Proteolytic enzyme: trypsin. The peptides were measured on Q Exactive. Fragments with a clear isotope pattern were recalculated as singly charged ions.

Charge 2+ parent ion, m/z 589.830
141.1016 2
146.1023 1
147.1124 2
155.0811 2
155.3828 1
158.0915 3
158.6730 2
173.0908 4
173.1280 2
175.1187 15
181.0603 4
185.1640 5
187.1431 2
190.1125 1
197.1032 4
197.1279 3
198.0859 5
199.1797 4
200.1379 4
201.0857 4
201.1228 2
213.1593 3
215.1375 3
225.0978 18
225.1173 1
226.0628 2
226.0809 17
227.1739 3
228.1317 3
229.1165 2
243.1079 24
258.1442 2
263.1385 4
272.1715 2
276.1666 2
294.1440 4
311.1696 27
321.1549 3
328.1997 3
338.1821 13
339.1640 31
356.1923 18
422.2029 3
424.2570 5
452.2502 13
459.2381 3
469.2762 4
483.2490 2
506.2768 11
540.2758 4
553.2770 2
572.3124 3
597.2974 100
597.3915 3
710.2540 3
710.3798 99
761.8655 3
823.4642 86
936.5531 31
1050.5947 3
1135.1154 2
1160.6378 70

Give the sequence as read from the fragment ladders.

The 2+ precursor ion, m/z 589.830, has neutral mass 1177.645 Da.

The y series is read from the C-terminus and starts from water plus a proton (19.018):
y1 175.1187: +156.1009 = R
y2 338.1821: +163.0634 = Y
y4 540.2758: +202.0937 = possibly A + M, or C + V, or T + T (order not shown)
y5 597.2974: +57.0216 = G
y6 710.3798: +113.0824 = L/I
y7 823.4642: +113.0844 = L/I
y8 936.5531: +113.0889 = L/I
y9 1050.5947: +114.0416 = N
MH+ exceeds the last y ion by 128.06, corresponding to Q

b series, N-terminal residue first, counted from a proton (1.007):
b2 243.1079: +242.1006 = possibly N + Q (order not shown)
b3 356.1923: +113.0844 = L/I
b4 469.2762: +113.0839 = L/I

Reading, N- to C-terminus: QNLLLG[gap 202.0937]YR (unresolved stretches are given as masses). L stands for leucine or isoleucine, which have the same mass.

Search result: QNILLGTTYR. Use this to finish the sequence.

202.0937 Da is TT, whose residues add up to 202.095.
Total: 1177.646 Da calculated, 1177.645 Da from the precursor.

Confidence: almost certain, 99%
Peak assignments:
ion	m/z
y(1)-NH3	158.0915
y(1)	175.1187
int IL-CO	199.1797
int NI-CO	200.1379
b(2)-H2O	225.0978
b(2)-NH3	226.0809
int IL	227.1739
int NI	228.1317
b(2)	243.1079
y(2)-NH3	321.1549
a(3)	328.1997
y(2)	338.1821
b(3)-NH3	339.1640
b(3)	356.1923
y(3)-NH3	422.2029
b(4)-NH3	452.2502
b(4)	469.2762
y(4)	540.2758
y(5)	597.2974
y(6)	710.3798
y(7)	823.4642
y(8)	936.5531
y(9)	1050.5947